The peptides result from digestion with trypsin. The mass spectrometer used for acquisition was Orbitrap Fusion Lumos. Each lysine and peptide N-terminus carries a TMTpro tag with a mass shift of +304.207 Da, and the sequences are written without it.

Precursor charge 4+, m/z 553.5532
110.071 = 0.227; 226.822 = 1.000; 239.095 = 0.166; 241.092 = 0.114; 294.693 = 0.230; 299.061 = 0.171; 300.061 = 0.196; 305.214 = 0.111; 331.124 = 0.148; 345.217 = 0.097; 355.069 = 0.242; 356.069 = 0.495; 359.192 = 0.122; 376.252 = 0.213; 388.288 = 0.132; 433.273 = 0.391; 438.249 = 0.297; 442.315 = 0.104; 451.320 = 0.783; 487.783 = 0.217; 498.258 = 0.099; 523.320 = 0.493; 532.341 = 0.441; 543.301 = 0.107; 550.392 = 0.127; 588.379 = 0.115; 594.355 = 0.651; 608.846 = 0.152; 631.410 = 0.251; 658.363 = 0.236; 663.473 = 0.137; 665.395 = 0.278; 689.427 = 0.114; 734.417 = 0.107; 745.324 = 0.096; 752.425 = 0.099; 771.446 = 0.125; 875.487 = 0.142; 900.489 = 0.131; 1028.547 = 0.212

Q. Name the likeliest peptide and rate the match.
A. AFAASNELEVN(+0.98)ATHK - high

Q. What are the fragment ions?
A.
451.320,y1
588.379,y2
294.693,y2(2+)
689.427,y3
345.217,y3(2+)
875.487,y5
438.249,y5(2+)
487.783,y6(2+)
608.846,y8(2+)
376.252,b1
523.320,b2
594.355,b3
665.395,b4
752.425,b5
543.301,y7-18(2+)
734.417,b5-18
331.124,int. SNE
110.071,immonium H
305.214,tag ion

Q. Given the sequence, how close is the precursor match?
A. m/z (calc) = 553.5530; error = +0.4 ppm.